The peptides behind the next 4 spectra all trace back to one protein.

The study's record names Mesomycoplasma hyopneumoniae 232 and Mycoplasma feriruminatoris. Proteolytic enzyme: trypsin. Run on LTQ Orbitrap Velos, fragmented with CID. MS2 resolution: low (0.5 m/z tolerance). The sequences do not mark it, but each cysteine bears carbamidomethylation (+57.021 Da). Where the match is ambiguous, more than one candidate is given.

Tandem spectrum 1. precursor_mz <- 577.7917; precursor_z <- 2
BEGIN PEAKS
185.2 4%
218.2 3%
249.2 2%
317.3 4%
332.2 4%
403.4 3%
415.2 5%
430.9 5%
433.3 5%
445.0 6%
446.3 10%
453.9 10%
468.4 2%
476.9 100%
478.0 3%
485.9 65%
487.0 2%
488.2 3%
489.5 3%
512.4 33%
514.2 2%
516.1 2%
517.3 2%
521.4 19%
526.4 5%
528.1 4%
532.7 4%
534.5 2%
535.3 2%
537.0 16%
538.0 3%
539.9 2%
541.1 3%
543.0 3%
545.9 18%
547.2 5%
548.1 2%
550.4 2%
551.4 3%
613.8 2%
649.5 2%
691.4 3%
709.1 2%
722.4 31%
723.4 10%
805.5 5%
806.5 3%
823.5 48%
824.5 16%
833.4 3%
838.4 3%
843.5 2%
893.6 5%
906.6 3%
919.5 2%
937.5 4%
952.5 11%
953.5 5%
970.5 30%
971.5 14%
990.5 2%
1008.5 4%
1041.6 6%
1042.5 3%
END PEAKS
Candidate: LAM[+15.9949]TFEEVAK - almost certain
What each peak is:
* 185.2 = b2
* 218.2 = y2
* 317.3 = y3
* 332.2 = b3
* 433.3 = b4
* 446.3 = y4
* 476.9 = y8-H2O²⁺
* 485.9 = y8²⁺
* 512.4 = y9-H2O²⁺
* 521.4 = y9²⁺
* 691.4 = b6-H2O
* 722.4 = y6
* 723.4 = y6 13C
* 805.5 = y7-H2O
* 823.5 = y7
* 824.5 = y7 13C
* 838.4 = b7
* 919.5 = b8-H2O
* 937.5 = b8
* 952.5 = y8-H2O
* 970.5 = y8
* 971.5 = y8 13C
* 990.5 = b9-H2O
* 1008.5 = b9
* 1041.6 = y9
* 1042.5 = y9 13C

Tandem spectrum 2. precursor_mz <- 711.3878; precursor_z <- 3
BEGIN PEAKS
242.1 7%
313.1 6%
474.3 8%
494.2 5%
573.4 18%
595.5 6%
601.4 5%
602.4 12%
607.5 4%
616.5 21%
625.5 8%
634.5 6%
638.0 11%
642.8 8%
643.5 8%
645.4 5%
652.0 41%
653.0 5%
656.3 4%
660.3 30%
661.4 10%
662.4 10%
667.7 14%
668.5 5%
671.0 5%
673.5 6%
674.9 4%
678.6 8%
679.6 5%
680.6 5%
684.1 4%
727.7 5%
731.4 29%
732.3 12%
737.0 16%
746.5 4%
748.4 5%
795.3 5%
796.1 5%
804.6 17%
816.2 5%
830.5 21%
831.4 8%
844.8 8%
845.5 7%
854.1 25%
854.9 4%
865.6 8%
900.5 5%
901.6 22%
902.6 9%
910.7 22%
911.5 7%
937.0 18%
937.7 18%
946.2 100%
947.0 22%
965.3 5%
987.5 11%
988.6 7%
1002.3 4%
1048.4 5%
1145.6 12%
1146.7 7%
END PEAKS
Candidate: IQAIVHTHSPFAVAWAQAGK - almost certain
What each peak is:
* 242.1 = b2
* 313.1 = b3
* 474.3 = y5
* 494.2 = b9²⁺
* 573.4 = y11²⁺
* 616.5 = b11²⁺
* 642.8 = b12-H2O²⁺
* 645.4 = b6-NH3
* 652.0 = b12²⁺
* 660.3 = y6
* 661.4 = y6 13C
* 731.4 = y7
* 732.3 = y7 13C
* 737.0 = b14²⁺
* 746.5 = b7-NH3
* 804.6 = y15²⁺
* 830.5 = y8
* 831.4 = y8 13C
* 854.1 = y16²⁺
* 865.6 = b16²⁺
* 900.5 = b8
* 901.6 = y9 or y17-H2O²⁺
* 910.7 = y17²⁺
* 937.0 = y18-H2O²⁺
* 946.2 = y18²⁺
* 987.5 = b9
* 988.6 = b9 13C
* 1145.6 = y11
* 1146.7 = y11 13C

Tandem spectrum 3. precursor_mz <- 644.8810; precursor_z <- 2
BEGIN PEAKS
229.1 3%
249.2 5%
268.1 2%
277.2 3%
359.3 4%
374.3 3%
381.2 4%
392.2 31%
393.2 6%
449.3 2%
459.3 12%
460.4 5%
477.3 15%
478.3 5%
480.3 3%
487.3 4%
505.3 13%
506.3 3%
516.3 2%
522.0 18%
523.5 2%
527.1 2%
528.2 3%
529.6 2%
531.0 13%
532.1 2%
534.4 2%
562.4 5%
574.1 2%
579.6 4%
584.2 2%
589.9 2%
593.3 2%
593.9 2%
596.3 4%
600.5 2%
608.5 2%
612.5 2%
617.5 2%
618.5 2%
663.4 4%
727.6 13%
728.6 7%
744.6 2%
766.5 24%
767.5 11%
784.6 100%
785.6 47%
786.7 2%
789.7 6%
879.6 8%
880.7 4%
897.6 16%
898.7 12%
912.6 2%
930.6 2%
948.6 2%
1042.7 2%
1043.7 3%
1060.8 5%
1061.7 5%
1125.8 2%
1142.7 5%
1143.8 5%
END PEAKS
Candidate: LDYIGTPAVLVK - almost certain
What each peak is:
* 229.1 = b2
* 359.3 = y3
* 374.3 = b3-H2O
* 392.2 = b3
* 393.2 = b3 13C
* 477.3 = a4
* 487.3 = b4-H2O
* 505.3 = b4
* 506.3 = b4 13C
* 522.0 = y10-H2O²⁺
* 531.0 = y10²⁺
* 534.4 = a5
* 562.4 = b5
* 663.4 = b6
* 727.6 = y7
* 728.6 = y7 13C
* 766.5 = y8-H2O
* 784.6 = y8
* 785.6 = y8 13C
* 879.6 = y9-H2O
* 880.7 = y9-H2O 13C
* 897.6 = y9
* 898.7 = y9 13C
* 912.6 = b9-H2O
* 930.6 = b9
* 1042.7 = y10-H2O
* 1060.8 = y10
* 1142.7 = b11
* 1143.8 = b11 13C

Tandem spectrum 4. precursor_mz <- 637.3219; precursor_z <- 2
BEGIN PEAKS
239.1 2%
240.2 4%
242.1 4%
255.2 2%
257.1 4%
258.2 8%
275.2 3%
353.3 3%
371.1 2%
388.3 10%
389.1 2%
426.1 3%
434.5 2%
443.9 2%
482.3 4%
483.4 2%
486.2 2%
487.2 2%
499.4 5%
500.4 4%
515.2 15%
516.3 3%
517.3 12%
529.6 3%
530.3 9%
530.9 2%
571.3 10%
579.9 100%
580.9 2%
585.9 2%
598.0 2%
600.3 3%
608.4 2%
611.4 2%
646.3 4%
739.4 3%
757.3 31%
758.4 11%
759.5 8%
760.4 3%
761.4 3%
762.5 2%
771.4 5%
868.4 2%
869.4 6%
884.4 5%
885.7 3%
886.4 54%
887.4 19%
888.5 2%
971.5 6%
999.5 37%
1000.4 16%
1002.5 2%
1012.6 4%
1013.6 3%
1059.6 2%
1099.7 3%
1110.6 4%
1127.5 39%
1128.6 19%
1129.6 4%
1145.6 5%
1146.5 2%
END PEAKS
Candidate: DRNELEELQK - almost certain
What each peak is:
* 255.2 = b2-NH3
* 257.1 = y2-H2O
* 258.2 = y2-NH3
* 275.2 = y2
* 371.1 = y3-NH3
* 388.3 = y3
* 389.1 = y3 13C
* 487.2 = a4
* 515.2 = b4
* 516.3 = b4 13C
* 517.3 = y4
* 571.3 = y9-H2O²⁺ or y9-NH3²⁺
* 579.9 = y9²⁺
* 600.3 = a5
* 646.3 = y5
* 739.4 = b6-H2O
* 757.3 = b6
* 758.4 = b6 13C
* 868.4 = b7-H2O
* 869.4 = b7-NH3
* 886.4 = b7
* 887.4 = b7 13C
* 971.5 = a8
* 999.5 = b8
* 1000.4 = b8 13C
* 1002.5 = y8
* 1127.5 = b9
* 1128.6 = b9 13C

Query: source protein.
L-ribulose-5-phosphate 4-epimerase (araD, Q600L6, Mesomycoplasma hyopneumoniae).

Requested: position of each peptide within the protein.
DRNELEELQK (5-14), IQAIVHTHSPFAVAWAQAGK (96-115), LDYIGTPAVLVK (164-175), LAMTFEEVAK (193-202).

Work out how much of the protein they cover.
52 of 240 residues, which is 22%.